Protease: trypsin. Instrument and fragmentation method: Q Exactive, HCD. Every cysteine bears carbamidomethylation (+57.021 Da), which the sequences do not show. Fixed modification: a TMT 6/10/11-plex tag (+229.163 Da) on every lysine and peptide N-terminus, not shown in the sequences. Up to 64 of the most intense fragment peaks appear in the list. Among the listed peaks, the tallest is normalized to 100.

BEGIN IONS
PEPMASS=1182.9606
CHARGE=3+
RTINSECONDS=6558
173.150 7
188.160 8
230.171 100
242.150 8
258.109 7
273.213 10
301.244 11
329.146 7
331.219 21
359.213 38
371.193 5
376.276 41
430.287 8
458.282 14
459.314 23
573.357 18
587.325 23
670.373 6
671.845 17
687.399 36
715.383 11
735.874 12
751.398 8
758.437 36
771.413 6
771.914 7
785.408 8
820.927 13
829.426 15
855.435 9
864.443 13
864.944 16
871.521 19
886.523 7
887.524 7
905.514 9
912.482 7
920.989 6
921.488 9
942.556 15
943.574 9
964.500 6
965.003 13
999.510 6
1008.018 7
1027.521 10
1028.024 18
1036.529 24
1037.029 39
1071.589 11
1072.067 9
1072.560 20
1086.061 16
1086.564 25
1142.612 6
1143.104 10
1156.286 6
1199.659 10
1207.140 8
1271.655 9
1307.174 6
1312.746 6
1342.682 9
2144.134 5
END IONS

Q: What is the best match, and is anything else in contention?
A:
  EVEQNLERDQVASLSSGVIQEALANNM[Oxidation]K 99%

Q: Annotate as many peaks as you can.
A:
m/z 230.171: intact tag
m/z 329.146: internal QEA
m/z 331.219: a1
m/z 359.213: b1
m/z 371.193: internal IQE
m/z 376.276: y1
m/z 430.287: a2
m/z 458.282: b2
m/z 459.314: y2-CH4SO
m/z 573.357: y3-CH4SO
m/z 587.325: b3
m/z 671.845: b9 2+
m/z 687.399: y4-CH4SO
m/z 715.383: b4
m/z 735.874: b10 2+
m/z 751.398: y4
m/z 758.437: y5-CH4SO
m/z 785.408: b11 2+
m/z 820.927: b12 2+
m/z 829.426: b5
m/z 855.435: b13-H2O 2+
m/z 864.443: b13 2+
m/z 864.944: b13 2+ 13C
m/z 871.521: y6-CH4SO
m/z 920.989: b14 2+
m/z 921.488: b14 2+ 13C
m/z 942.556: y7-CH4SO
m/z 964.500: b15 2+
m/z 965.003: b15 2+ 13C
m/z 999.510: b16-NH3 2+
m/z 1008.018: b16 2+
m/z 1027.521: b17-H2O 2+
m/z 1028.024: b17-NH3 2+
m/z 1036.529: b17 2+
m/z 1037.029: b17 2+ 13C
m/z 1086.061: b18 2+
m/z 1086.564: b18 2+ 13C
m/z 1142.612: b19 2+
m/z 1143.104: b19 2+ 13C
m/z 1199.659: y9-CH4SO
m/z 1312.746: y10-CH4SO
m/z 1342.682: b9

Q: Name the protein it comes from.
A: Microtubule-actin cross-linking factor 1, isoforms 1/2/3/4 (Macf1, Q9QXZ0), residues 4092 to 4119.

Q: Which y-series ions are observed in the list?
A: y1 and y4.